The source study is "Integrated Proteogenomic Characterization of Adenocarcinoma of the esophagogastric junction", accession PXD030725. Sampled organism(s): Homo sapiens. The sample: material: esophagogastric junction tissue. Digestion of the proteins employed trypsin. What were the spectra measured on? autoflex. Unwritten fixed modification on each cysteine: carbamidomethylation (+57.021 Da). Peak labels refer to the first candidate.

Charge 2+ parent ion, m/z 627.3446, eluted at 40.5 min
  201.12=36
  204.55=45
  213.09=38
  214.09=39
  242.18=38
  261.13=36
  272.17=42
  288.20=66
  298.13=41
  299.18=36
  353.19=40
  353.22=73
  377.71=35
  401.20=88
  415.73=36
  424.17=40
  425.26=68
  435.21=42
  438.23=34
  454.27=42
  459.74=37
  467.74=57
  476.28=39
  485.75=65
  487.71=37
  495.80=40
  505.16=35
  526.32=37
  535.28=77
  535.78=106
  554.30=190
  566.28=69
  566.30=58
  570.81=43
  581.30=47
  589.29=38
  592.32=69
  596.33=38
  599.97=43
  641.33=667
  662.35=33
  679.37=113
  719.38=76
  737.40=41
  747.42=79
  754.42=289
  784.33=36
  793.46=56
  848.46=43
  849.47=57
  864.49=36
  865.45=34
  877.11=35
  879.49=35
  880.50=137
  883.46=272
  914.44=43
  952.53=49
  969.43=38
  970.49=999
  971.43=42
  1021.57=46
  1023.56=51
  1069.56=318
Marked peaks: y2+ 288.20, y3+ 425.26, y4+ 554.30, y5+ 641.33, y6+ 754.42, y6++ 377.71, y7+ 883.46, y8+ 970.49, y8++ 485.75, y9+ 1069.56, y9++ 535.28, y7-H2O+ 865.45, b4-H2O+ 353.22, internal LS 201.12
Best hit: ALVSELSEHLR
Probability: 99%
Formula: C54H92N16O18 | Explained intensity: 56% | Backbone bonds with an ion: 8 of 10 | Protein's organism: Homo sapiens | Order taken from the database: A1-L2, L10-R11